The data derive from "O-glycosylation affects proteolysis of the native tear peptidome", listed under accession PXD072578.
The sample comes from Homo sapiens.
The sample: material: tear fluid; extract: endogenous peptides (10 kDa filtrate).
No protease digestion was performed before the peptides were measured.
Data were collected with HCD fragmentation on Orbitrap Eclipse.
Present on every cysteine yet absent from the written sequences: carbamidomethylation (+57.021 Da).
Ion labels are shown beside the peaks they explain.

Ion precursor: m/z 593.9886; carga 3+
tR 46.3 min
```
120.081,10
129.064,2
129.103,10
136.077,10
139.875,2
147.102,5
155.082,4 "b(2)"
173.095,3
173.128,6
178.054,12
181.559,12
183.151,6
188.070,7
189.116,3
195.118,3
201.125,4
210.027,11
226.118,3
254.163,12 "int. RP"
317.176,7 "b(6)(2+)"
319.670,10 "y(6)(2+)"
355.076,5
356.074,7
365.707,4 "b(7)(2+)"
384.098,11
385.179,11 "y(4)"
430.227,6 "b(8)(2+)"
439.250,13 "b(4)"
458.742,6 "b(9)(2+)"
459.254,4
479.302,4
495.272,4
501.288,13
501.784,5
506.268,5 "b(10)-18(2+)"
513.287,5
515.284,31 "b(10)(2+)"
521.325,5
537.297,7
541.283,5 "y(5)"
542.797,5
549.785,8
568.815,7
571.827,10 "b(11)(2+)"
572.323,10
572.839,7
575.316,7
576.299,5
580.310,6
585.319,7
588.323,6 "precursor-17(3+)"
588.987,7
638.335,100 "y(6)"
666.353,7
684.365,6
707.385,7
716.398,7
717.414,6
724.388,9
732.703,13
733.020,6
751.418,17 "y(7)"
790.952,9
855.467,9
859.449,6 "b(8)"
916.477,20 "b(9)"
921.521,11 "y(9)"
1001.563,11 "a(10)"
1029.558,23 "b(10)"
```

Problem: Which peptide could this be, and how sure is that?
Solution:
* GPQRPPPEGLLPRPPGD (secure)

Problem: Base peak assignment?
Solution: The peak at m/z 638.335 is y(6): the last 6 residues (PRPPGD), charge 1+.

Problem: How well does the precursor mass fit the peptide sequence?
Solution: Calculated m/z: 593.9882; error: +0.7 ppm.